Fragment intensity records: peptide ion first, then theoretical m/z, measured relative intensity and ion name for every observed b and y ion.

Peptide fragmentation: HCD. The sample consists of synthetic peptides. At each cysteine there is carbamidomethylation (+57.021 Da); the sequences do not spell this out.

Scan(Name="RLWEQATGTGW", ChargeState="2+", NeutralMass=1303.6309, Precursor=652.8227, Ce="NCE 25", productMz=[205.097, 262.119, 270.192, 357.190, 363.166, 392.709, 420.188, 443.233, 456.272, 471.743, 521.235, 522.267, 550.778, 585.314, 592.273, 713.373, 720.331, 784.410, 849.374, 885.458, 942.479, 1035.453, 1043.527, 1100.548], rel_int=[597, 999, 64, 14, 160, 26, 165, 64, 120, 17, 230, 75, 46, 210, 103, 298, 48, 491, 22, 556, 317, 12, 785, 708], ion=["y1", "y2", "b2", "b5++", "y3", "b6++", "y4", "b7++", "b3", "b8++", "y5", "b9++", "b10++", "b4", "y6", "b5", "y7", "b6", "y8", "b7", "b8", "y9", "b9", "b10"])

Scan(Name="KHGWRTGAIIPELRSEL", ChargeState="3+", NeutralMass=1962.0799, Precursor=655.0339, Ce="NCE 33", productMz=[132.102, 266.161, 323.183, 348.177, 412.220, 422.232, 447.738, 478.774, 504.278, 504.280, 509.262, 560.822, 609.349, 617.362, 665.363, 673.870, 727.920, 746.404, 820.960, 843.457, 849.470, 894.469, 918.000, 956.541, 1007.553, 1069.625, 1120.637, 1197.684, 1298.731], rel_int=[44, 81, 6, 15, 8, 386, 123, 20, 307, 307, 6, 119, 9, 300, 11, 8, 21, 109, 55, 999, 599, 61, 310, 68, 114, 14, 33, 9, 12], ion=["y1", "b2", "b3", "y3", "b7++", "y7++", "b8++", "y8++", "y4", "b9++", "b4", "b10++", "b11++", "y5", "b5", "b12++", "y13++", "y6", "y14++", "y7", "y15++", "b8", "y16++", "y8", "b9", "y9", "b10", "y11", "y12"])

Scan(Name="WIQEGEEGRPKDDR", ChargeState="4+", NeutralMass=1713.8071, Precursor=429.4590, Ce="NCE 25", productMz=[175.119, 290.146, 386.855, 422.225, 472.555, 486.746, 510.250, 551.268, 579.779, 644.300], rel_int=[326, 376, 427, 681, 320, 999, 364, 457, 578, 363], ion=["y1", "y2", "y10+++", "y7++", "y12+++", "y8++", "y13+++", "y9++", "y10++", "y11++"])

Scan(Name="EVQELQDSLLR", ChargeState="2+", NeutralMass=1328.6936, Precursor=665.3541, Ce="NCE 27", productMz=[175.119, 229.118, 288.203, 357.177, 366.206, 401.287, 422.748, 486.219, 488.319, 551.299, 599.304, 600.833, 603.346, 731.405, 844.489, 973.531, 1101.590], rel_int=[210, 153, 260, 156, 24, 101, 50, 196, 270, 213, 89, 45, 612, 999, 732, 687, 339], ion=["y1", "b2", "y2", "b3", "y6++", "y3", "y7++", "b4", "y4", "y9++", "b5", "y10++", "y5", "y6", "y7", "y8", "y9"])

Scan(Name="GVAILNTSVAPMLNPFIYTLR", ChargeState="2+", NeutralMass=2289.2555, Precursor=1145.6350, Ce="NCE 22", productMz=[175.119, 228.134, 288.203, 341.218, 389.251, 454.302, 552.314, 669.393, 756.425, 855.493, 909.519, 918.987, 926.531, 975.529, 1023.562, 1032.072, 1067.590, 1154.624, 1267.687, 1267.708, 1364.740, 1381.751, 1435.777, 1534.845, 1621.877, 1722.925, 1836.968, 1950.052], rel_int=[40, 33, 21, 130, 21, 77, 109, 78, 64, 191, 242, 24, 176, 109, 135, 28, 29, 25, 59, 59, 999, 43, 870, 179, 208, 85, 94, 33], ion=["y1", "b3", "y2", "b4", "y3", "b5", "y4", "b7", "b8", "b9", "y7", "y16++", "b10", "y17++", "y8", "y18++", "y19++", "b12", "y10", "b13", "y11", "b14", "y12", "y13", "y14", "y15", "y16", "y17"])

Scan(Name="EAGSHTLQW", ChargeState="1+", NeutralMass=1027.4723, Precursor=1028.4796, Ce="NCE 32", productMz=[482.199, 583.247, 684.346, 696.331, 824.390], rel_int=[574, 999, 223, 642, 517], ion=["b5", "b6", "y5", "b7", "b8"])

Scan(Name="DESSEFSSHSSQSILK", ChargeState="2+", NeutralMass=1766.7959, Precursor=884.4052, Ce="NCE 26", productMz=[147.113, 245.077, 260.197, 332.109, 373.281, 419.141, 460.313, 548.183, 588.372, 610.817, 675.338, 675.404, 695.252, 698.268, 718.854, 762.370, 782.284, 811.352, 826.892, 899.495, 986.527, 1006.375, 1073.559, 1093.407, 1220.627, 1308.497, 1395.530, 1508.614, 1621.698], rel_int=[383, 229, 642, 164, 84, 41, 236, 251, 62, 285, 159, 134, 162, 170, 353, 999, 61, 64, 592, 596, 567, 204, 910, 148, 526, 67, 140, 271, 221], ion=["y1", "b2", "y2", "b3", "y3", "b4", "y4", "b5", "y5", "y11++", "y12++", "y6", "b6", "b13++", "y13++", "y14++", "b7", "b15++", "y15++", "y8", "y9", "b9", "y10", "b10", "y11", "b12", "b13", "b14", "b15"])